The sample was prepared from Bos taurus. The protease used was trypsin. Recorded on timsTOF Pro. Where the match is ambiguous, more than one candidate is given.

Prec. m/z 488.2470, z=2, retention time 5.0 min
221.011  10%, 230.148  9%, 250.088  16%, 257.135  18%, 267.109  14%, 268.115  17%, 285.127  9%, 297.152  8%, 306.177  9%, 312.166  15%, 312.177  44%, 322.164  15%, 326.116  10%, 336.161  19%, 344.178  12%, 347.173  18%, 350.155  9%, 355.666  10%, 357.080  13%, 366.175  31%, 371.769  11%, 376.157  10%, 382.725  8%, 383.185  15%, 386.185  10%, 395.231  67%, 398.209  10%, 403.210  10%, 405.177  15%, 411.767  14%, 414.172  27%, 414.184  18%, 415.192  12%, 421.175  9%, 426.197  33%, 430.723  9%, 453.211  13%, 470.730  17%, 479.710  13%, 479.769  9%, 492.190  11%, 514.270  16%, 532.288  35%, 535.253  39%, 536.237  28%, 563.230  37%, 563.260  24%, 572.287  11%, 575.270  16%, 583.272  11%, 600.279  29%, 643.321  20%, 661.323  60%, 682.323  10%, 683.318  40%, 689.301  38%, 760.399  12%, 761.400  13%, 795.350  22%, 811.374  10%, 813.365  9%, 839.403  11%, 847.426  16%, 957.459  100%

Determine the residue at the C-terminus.
Lysine, symbol K.

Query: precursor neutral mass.
974.479 Da, found by subtracting 1.00728 from the m/z and multiplying the difference by 2.

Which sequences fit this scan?
QSVEHFTK
Chance of being right: 0.99

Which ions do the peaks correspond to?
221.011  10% ?, 230.148  9% y_2-H2O, 250.088  16% ?, 257.135  18% ?, 267.109  14% ?, 268.115  17% ?, 285.127  9% ?, 297.152  8% b_3-H2O, 306.177  9% ?, 312.166  15% ?, 312.177  44% ?, 322.164  15% y_5-H2O++, 326.116  10% ?, 336.161  19% ?, 344.178  12% ?, 347.173  18% ?, 350.155  9% ?, 355.666  10% b_6-H2O++, 357.080  13% ?, 366.175  31% int. VEH, 371.769  11% ?, 376.157  10% ?, 382.725  8% ?, 383.185  15% ?, 386.185  10% ?, 395.231  67% y_3, 398.209  10% ?, 403.210  10% ?, 405.177  15% ?, 411.767  14% ?, 414.172  27% ?, 414.184  18% ?, 415.192  12% b_7++, 421.175  9% ?, 426.197  33% b_4-H2O, 430.723  9% ?, 453.211  13% int. SVEH, 470.730  17% ?, 479.710  13% ?, 479.769  9% ?, 492.190  11% ?, 514.270  16% y_4-H2O, 532.288  35% y_4, 535.253  39% ?, 536.237  28% ?, 563.230  37% ?, 563.260  24% b_5-H2O, 572.287  11% ?, 575.270  16% ?, 583.272  11% ?, 600.279  29% ?, 643.321  20% y_5-H2O, 661.323  60% y_5, 682.323  10% ?, 683.318  40% ?, 689.301  38% ?, 760.399  12% y_6, 761.400  13% ?, 795.350  22% ?, 811.374  10% b_7-H2O, 813.365  9% ?, 839.403  11% ?, 847.426  16% y_7, 957.459  100% ?

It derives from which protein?
Basic leucine zipper and W2 domains 1 (BZW1, A0AAA9TEV8), residues 224 to 231.

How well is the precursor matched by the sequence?
The calculated m/z equals 488.2483; accordingly, the error equals -2.8 ppm.

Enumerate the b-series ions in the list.
b7.